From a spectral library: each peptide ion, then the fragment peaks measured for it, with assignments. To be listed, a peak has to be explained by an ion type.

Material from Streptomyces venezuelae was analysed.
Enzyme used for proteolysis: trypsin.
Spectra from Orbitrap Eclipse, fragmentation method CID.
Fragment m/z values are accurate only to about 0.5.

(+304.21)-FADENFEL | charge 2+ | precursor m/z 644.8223
243.19 13 y2-H2O
261.19 21 y2
523.38 11 b2
636.07 49 parent-H2O^2+
767.52 11 b4
881.63 29 b5
1028.57 100 b6
1157.69 11 b7
Probability correct: 99%

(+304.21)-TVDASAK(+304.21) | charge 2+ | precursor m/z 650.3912
406.32 25 b1
451.35 7 y1
477.39 16 a2
522.44 10 y2
609.46 59 y3
620.42 100 b3
641.43 91 parent-H2O^2+
680.52 99 y4
691.52 57 b4
795.54 31 y5
796.45 5 y5 iso1
894.62 33 y6
Probability correct: 99%

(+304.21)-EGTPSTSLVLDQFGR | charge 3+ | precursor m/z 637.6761
232.21 7 y2
379.23 17 y3
417.76 3 y7^2+
473.92 15 b7-H2O^2+
482.74 6 b7^2+
507.37 9 y4
508.45 2 y4 iso1
530.30 58 b8-H2O^2+
539.25 31 b8^2+
579.91 6 b9-H2O^2+
588.80 100 b9^2+
592.41 10 b3
604.36 3 y5-H2O
622.36 42 y5
623.34 4 y5 iso1
645.41 11 b10^2+
660.46 3 y12^2+
735.48 39 y6
736.49 4 y6 iso1
766.92 4 b12^2+
831.52 3 b13-H2O^2+
834.54 29 y7
835.53 4 y7 iso1
840.59 34 b13^2+
869.18 12 b14^2+
946.58 7 b7-H2O
964.59 3 b7
1034.70 2 y9
1077.63 7 b8
1176.75 4 b9
Probability correct: 99%

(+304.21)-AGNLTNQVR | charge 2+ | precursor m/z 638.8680
274.23 3 y2
348.25 6 a1
376.30 31 b1
433.44 7 b2
516.25 7 y4
547.42 17 b3
630.21 100 parent-H2O^2+
660.44 24 b4
730.52 10 y6
761.50 27 b5
844.62 8 y7
875.51 18 b6
901.55 52 y8
902.55 5 y8 iso1
1003.56 23 b7
1102.71 43 b8
1103.54 10 b8 iso1
Probability correct: 99%